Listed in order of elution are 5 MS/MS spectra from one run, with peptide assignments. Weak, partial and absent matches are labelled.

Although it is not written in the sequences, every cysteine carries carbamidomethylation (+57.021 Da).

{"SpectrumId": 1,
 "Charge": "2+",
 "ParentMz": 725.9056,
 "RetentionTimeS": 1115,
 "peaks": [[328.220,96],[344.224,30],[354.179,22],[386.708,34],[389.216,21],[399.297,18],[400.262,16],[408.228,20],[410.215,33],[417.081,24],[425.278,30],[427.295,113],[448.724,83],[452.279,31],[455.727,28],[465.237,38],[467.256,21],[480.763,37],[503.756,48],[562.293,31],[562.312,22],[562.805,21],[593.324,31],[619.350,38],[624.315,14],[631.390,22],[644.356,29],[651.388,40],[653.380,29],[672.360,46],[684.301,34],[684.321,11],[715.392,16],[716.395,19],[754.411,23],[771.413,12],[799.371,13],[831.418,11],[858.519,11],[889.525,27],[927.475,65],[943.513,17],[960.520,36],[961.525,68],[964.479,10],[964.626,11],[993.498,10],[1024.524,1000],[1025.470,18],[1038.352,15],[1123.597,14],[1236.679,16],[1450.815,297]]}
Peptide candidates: {"TLIVPPDAPM[Oxidation]RPK": "very high"}
Elemental formula: C65H111N17O18S
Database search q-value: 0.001
Observed mass: 1449.797 Da
Peak labels: b3 at 328.220, a4 at 399.297, y3 at 400.262, b4 at 427.295, y8-NH3++ at 455.727, y9-H2O++ at 503.756, y10++ at 562.293, y5 at 644.356, y6 at 715.392, y8 at 927.475, y9 at 1024.524, y10 at 1123.597, y11 at 1236.679, prec at 1450.815

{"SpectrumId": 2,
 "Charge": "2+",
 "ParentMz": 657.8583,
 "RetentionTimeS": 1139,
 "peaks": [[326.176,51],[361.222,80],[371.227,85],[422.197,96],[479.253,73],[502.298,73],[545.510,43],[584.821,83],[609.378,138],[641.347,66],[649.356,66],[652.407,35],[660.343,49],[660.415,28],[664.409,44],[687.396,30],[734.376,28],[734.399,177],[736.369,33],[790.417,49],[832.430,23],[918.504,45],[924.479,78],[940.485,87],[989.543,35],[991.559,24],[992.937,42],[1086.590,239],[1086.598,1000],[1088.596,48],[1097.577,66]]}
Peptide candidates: {"EVPAAIQKAMEK": "high"}
Elemental formula: C57H99N15O18S
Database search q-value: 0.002
Observed mass: 1313.702 Da
Peak labels: b3 at 326.176, y11-NH3++ at 584.821, y6 at 734.376, y8 at 918.504, y9 at 989.543, y10 at 1086.598

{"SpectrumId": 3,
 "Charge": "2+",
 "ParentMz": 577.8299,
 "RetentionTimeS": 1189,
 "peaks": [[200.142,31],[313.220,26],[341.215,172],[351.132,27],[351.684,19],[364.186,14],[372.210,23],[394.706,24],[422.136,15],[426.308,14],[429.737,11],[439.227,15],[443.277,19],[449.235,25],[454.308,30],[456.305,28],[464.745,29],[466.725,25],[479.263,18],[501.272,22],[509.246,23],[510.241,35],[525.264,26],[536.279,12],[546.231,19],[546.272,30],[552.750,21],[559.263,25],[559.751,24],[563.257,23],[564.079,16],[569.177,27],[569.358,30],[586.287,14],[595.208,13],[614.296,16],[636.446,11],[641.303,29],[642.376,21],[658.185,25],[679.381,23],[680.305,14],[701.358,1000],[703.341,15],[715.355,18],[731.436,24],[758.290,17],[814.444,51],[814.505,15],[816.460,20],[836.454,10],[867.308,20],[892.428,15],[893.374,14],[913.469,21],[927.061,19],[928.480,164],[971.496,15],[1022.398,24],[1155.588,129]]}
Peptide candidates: {"IINIPSAEAAR": "high"}
Elemental formula: C50H87N15O16
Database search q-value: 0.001
Observed mass: 1153.645 Da
Peak labels: a3 at 313.220, b3 at 341.215, a4 at 426.308, b4 at 454.308, y9++ at 464.745, y6-H2O at 586.287, y7 at 701.358, y8 at 814.444, y9 at 928.480

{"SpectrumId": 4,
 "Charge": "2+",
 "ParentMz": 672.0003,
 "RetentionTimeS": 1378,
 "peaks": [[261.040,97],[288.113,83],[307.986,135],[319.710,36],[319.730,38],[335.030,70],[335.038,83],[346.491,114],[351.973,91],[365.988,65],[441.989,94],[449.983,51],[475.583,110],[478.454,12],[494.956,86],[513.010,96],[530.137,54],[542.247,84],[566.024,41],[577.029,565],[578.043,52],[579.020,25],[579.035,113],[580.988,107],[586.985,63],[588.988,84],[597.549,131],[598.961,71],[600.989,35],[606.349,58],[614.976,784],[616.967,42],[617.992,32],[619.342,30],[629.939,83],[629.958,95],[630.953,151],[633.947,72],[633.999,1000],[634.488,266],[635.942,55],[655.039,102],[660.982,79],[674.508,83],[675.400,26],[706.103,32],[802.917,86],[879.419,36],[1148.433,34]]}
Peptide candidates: unknown
Observed mass: 1341.986 Da

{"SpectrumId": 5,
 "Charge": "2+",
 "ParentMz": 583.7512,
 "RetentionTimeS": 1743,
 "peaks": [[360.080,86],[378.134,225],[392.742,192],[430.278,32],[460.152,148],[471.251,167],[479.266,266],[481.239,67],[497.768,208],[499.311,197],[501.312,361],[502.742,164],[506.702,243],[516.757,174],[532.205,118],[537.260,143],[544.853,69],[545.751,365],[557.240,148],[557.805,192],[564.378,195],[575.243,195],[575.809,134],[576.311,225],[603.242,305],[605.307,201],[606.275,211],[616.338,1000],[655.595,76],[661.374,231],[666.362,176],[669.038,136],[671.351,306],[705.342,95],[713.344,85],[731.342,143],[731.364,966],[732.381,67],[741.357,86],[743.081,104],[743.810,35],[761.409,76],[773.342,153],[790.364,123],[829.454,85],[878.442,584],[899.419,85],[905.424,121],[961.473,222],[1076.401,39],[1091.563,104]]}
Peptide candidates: unidentified
Observed mass: 1165.488 Da

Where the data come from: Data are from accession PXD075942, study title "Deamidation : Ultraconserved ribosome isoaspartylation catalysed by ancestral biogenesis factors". Species: Escherichia coli. Experimental condition: dose: 100 ng injected. The sample was digested using trypsin. Data acquired on timsTOF Pro 2.